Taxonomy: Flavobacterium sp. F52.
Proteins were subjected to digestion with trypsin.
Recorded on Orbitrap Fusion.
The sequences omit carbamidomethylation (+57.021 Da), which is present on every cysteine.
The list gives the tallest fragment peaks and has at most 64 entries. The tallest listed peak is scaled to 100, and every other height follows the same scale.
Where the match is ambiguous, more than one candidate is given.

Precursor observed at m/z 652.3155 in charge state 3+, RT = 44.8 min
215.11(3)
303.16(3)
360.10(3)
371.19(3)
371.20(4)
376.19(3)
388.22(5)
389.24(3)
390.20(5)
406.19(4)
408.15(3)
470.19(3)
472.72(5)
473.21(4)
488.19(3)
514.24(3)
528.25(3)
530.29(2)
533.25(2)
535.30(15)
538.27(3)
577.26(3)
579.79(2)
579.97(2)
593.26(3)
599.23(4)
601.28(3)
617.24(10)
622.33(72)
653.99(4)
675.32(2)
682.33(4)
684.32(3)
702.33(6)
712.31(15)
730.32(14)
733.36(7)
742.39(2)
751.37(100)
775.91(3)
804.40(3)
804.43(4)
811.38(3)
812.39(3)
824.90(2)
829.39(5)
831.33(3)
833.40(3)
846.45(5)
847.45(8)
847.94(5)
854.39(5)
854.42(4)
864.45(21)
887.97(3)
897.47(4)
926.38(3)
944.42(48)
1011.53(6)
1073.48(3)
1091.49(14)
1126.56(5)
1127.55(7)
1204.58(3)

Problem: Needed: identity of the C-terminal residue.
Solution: Arginine, symbol R.

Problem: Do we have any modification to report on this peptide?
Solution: No, there is none to report.

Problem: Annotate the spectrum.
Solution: 388.22 y(3), 535.30 y(4), 622.33 y(5), 751.37 y(6), 376.19 y(6)^2+, 864.45 y(7), 1011.53 y(8), 1126.56 y(9), 488.19 b(4), 617.24 b(5), 730.32 b(6), 829.39 b(7), 944.42 b(8), 472.72 b(8)^2+, 1091.49 b(9), 1204.58 b(10), 371.20 y(3)-NH3, 303.16 y(5)-NH3^2+, 733.36 y(6)-H2O, 846.45 y(7)-H2O, 470.19 b(4)-H2O, 599.23 b(5)-H2O, 712.31 b(6)-H2O, 811.38 b(7)-H2O, 406.19 b(7)-H2O^2+, 1073.48 b(9)-H2O, 702.33 a(6), 360.10 internal-DDE, 390.20 internal-FLE

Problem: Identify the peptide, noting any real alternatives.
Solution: EKDDELVDFLESFNVR
Confidence: near certain

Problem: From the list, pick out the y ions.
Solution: y3, y4, y5, y6, y7, y8 and y9.

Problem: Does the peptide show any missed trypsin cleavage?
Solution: n = 1; after K2.